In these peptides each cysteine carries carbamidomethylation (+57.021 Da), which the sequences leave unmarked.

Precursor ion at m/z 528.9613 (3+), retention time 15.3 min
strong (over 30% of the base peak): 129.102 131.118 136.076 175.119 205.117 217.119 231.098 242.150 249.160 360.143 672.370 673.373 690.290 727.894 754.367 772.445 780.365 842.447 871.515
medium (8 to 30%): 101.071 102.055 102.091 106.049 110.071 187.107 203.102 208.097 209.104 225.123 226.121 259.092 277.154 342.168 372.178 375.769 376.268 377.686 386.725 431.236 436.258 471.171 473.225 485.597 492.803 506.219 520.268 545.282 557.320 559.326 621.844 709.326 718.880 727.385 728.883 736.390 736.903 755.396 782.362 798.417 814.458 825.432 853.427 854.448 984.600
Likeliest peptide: LQTEELVVNKQQR (prob. 0.99)
Modified residues: none | Precursor mass error: -0.7 ppm | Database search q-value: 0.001 | Source protein: Semenogelin-2 (SEMG2, Q02383) | Position in protein: 196-208 | Species: Homo sapiens | Precursor neutral mass: 1583.862 Da | Cleavage: one end was not made by the enzyme
Assignments:
ion	m/z
immonium Q	101.071
immonium E	102.055
y1	175.119
b2-NH3	225.123
b2	242.150
int TEE	360.143
int EEL	372.178
y6++	386.725
y3	431.236
y7++	436.258
int TEEL	473.225
y8++	492.803
y9++	557.320
y4	559.326
y10++	621.844
y11++	672.370
y5	673.373
y12-H2O++	727.385
y12-NH3++	727.894
y12++	736.390
y6	772.445
y7	871.515
y8	984.600

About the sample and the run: Species: Homo sapiens. Recorded for this sample: material: sperm; extract: acid-extracted protamines, gel bands of protamine 1 and 2. Proteolysis was carried out with trypsin. Which instrument? Orbitrap Fusion Lumos.